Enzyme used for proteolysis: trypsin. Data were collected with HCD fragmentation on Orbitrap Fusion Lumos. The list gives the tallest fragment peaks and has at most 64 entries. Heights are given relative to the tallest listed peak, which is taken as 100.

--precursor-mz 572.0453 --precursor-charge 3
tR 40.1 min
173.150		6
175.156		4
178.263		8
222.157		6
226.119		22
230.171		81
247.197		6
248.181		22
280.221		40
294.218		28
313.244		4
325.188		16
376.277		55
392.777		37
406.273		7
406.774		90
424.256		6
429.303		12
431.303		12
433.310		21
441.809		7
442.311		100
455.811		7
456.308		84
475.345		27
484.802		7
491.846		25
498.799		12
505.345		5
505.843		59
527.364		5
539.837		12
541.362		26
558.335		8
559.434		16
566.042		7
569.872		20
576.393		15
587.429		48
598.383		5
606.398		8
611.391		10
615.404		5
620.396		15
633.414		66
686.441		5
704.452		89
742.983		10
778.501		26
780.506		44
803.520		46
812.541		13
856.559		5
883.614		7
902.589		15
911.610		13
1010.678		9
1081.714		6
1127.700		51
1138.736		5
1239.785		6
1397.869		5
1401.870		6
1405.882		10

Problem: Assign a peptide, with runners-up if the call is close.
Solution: [+229.1629]-K[+229.1629]PQVVAGTVK[+229.1629] (prob. 99%)

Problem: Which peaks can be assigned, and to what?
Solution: 226.119 = PQ internal, 230.171 = whole tag, 294.218 = b1 2+, 325.188 = PQV internal, 376.277 = y1, 406.774 = b3 2+, 424.256 = PQVV internal, 456.308 = b4 2+, 475.345 = y2, 505.843 = b5 2+, 541.362 = b6 2+, 559.434 = a1, 566.042 = prec-H2O 3+, 569.872 = b7 2+, 576.393 = y3, 587.429 = b1, 611.391 = b8-H2O 2+, 615.404 = y4-H2O, 620.396 = b8 2+, 633.414 = y4, 686.441 = y5-H2O, 704.452 = y5, 803.520 = y6, 812.541 = b3, 883.614 = a4, 902.589 = y7, 911.610 = b4, 1010.678 = b5, 1081.714 = b6, 1127.700 = y9, 1138.736 = b7, 1239.785 = b8

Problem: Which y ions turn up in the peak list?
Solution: y1, y2, y3, y4, y5, y6, y7 and y9.

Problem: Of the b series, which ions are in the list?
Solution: b1, b3, b4, b5, b6, b7 and b8.

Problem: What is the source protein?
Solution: LOW QUALITY PROTEIN: pescadillo homolog isoform X2 (LOC103163467, A0A9J7KFY1), residues 373 to 382; the same sequence is also encoded elsewhere (other genes: 1).